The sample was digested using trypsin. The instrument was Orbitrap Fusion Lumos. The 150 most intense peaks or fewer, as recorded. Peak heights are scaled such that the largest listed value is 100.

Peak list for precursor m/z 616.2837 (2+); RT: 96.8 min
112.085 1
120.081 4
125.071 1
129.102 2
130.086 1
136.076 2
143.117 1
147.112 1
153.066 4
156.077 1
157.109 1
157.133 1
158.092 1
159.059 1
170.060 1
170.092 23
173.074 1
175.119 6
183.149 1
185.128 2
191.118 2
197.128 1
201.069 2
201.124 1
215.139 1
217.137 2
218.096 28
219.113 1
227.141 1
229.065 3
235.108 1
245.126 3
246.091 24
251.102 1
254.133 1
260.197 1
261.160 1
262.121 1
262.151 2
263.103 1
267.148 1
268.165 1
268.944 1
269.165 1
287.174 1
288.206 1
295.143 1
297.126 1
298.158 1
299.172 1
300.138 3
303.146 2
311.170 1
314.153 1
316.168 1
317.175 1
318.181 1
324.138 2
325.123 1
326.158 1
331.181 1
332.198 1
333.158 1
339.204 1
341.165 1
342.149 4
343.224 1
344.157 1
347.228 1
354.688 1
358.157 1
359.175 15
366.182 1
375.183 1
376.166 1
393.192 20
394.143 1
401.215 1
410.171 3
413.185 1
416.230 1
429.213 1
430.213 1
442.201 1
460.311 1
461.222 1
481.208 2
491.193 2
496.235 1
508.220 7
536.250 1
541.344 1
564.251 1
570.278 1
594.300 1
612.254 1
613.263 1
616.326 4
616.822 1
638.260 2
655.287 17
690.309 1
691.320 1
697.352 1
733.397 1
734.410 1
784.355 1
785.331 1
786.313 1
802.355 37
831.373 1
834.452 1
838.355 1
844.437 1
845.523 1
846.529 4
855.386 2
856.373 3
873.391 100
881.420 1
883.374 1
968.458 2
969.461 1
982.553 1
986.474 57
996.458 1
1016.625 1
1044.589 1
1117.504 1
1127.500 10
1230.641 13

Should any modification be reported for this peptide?
No, there is none to report.

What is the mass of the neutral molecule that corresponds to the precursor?
1230.553 Da, obtained as 2 × (m/z − 1.00728).

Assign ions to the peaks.
175.119 (y1 +R); 262.151 (y2 +S); 393.192 (y3 +M); 508.220 (y4 +D); 655.287 (y5 +F); 802.355 (y6 +F); 873.391 (y7 +A); 986.474 (y8 +I); 246.091 (b2 +NM); 359.175 (b3 +I); 430.213 (b4 +A); 157.109 (y1-H2O); 158.092 (y1-NH3); 245.126 (y2-NH3); 375.183 (y3-H2O); 376.166 (y3-NH3); 491.193 (y4-NH3); 638.260 (y5-NH3); 785.331 (y6-NH3); 855.386 (y7-H2O); 856.373 (y7-NH3); 968.458 (y8-H2O); 229.065 (b2-NH3); 341.165 (b3-H2O); 342.149 (b3-NH3); 413.185 (b4-NH3); 218.096 (a2); 331.181 (a3); 157.133 (internal-IA-CO); 185.128 (internal-IA); 191.118 (internal-AF-CO); 219.113 (internal-AF); 235.108 (internal-FD-CO); 263.103 (internal-FD); 267.148 (internal-FF-CO); 295.143 (internal-FF); 316.168 (internal-MIA); 332.198 (internal-IAF); 366.182 (internal-AFF); 394.143 (internal-FDM); 410.171 (internal-FFD); 481.208 (internal-AFFD); 112.085 (imm(R-NH3)); 120.081 (imm(F)); 969.461 (y8-H2O M+1)

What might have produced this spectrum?
1) NMIAFFDMSR: 0.99

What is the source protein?
H(+)-transporting two-sector ATPase (g.32262, A0A1B6FP67, Cuerna arida), residues 159 to 168; number of other genes with the same peptide: 1.

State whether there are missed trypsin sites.
Missed sites: 0.

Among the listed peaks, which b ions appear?
b2, b3 and b4.